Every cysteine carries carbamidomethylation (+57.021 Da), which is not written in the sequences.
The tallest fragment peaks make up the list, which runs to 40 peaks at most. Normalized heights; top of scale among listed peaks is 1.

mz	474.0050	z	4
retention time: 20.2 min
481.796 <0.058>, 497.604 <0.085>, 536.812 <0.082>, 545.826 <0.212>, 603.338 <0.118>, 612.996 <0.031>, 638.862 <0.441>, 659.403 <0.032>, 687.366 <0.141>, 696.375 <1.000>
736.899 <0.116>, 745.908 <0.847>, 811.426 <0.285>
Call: SALMVDADQVEKFRKR 0.90
PTMs: none; Theoretical neutral mass: 1891.9938 Da; Explained intensity: 98%; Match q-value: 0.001; Protein: Large ribosomal subunit protein bL31c (RPL31, Q9FWS4); Location: 97-112; Protein's organism: Arabidopsis thaliana; Precursor neutral mass: 1891.991 Da
Ions assigned: 481.80 (y7++) | 497.60 (y12+++) | 536.81 (y8-H2O++) | 545.83 (y8++) | 603.34 (y9++) | 638.86 (y10++) | 687.37 (y11-H2O++) | 696.38 (y11++) | 736.90 (y12-H2O++) | 745.91 (y12++) | 811.43 (y13++)

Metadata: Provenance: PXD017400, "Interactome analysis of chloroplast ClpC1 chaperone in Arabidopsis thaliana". Source species: Arabidopsis thaliana. The sample: material: rosette leaf, StrepTactin affinity eluate. Cleaved with trypsin. Spectrometer: Q Exactive.